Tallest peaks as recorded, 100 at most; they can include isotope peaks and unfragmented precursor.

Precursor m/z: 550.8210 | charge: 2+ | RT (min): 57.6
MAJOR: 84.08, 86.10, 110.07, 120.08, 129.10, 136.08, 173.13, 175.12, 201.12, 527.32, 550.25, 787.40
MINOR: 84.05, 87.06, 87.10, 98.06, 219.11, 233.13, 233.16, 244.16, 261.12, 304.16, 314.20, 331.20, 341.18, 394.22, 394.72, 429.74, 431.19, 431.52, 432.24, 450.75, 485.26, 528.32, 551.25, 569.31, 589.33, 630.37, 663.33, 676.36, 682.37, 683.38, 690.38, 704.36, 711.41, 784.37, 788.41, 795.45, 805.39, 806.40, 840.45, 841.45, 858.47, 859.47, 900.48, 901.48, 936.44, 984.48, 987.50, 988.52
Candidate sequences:
- SILPYPVSPK 99%
Mods: none
Theoretical neutral mass: 1099.6277 Da
Explained intensity: 55%
Bond coverage: 6 of 9
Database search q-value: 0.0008
From protein: MAX gene-associated protein (Mga, A2AWL7)
Protein's organism: Mus musculus
Precursor neutral mass: 1099.627 Da
Order not fixed by the main ion series: S1-I2, P6-V7, P9-K10
Assignments: immonium K-17 (84.08), immonium L/I (86.10), immonium L/I isotope (87.10), y1-18 (129.10), immonium Y (136.08), a2 (173.13), b2 (201.12), y2 (244.16), y3 (331.20), y7^2 (394.22), y7^2 isotope (394.72), y5 (527.32), y5 isotope (528.32), y6 (690.38)

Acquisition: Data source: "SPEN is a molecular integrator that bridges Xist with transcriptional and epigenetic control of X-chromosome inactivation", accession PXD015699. Derived from Mus musculus. Proteins were proteolysed with trypsin. For these measurements the instrument was Q Exactive HF-X and fragmentation was done by HCD.